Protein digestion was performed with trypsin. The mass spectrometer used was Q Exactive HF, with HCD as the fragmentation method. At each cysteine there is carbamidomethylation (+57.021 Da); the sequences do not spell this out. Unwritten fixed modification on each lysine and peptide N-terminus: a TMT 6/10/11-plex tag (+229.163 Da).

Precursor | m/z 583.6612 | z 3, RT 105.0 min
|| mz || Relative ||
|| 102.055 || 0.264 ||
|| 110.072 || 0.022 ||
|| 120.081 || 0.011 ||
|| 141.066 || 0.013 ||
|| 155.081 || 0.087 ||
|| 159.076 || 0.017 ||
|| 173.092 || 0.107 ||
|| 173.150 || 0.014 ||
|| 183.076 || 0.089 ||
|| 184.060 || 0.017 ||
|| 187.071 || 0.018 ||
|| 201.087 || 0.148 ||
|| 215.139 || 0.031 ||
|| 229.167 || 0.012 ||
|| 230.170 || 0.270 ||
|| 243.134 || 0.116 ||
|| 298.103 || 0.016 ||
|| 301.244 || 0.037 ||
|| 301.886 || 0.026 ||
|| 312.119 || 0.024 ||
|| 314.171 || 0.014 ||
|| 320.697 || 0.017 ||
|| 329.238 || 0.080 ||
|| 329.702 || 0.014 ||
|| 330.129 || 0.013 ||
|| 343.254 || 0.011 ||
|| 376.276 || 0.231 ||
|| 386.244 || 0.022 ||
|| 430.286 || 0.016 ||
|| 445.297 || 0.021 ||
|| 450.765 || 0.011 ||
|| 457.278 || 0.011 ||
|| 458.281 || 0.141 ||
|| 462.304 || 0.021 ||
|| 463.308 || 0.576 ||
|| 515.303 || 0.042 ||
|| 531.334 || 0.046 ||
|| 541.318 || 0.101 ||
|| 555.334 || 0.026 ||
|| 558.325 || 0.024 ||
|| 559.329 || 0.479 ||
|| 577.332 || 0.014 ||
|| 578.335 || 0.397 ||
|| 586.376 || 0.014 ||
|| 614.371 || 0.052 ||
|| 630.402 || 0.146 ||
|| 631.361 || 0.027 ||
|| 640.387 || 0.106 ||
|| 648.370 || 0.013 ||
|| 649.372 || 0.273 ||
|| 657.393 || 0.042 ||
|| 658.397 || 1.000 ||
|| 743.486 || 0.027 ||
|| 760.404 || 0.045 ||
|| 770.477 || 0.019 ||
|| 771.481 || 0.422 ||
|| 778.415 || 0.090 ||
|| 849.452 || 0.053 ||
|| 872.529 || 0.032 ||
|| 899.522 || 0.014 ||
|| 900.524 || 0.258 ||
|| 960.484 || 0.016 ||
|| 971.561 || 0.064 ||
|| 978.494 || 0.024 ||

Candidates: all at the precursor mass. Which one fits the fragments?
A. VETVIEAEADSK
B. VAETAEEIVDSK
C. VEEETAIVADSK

VETVIEAEADSK, candidate A.

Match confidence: 99%
Peak labels:
Imm-E	102.055
int(AD-CO)	159.076
int(EA-CO)	173.092
int(EA-H2O)	183.076
int(AD)	187.071
int(EA)	201.087
int(IE-CO)	215.139
intact tag	230.170
int(IE)	243.134
a1	301.244
int(EAE-H2O)	312.119
int(IEA)	314.171
b1	329.238
int(EAE)	330.129
y1	376.276
a2	430.286
y2-H2O	445.297
b2	458.281
y2	463.308
a3	531.334
b3-H2O	541.318
b3	559.329
y3	578.335
a4	630.402
y4-H2O	631.361
b4-H2O	640.387
y4	649.372
b4	658.397
a5	743.486
y5-H2O	760.404
b5	771.481
y5	778.415
y6	849.452
a6	872.529
b6	900.524
y7-H2O	960.484
b7	971.561
y7	978.494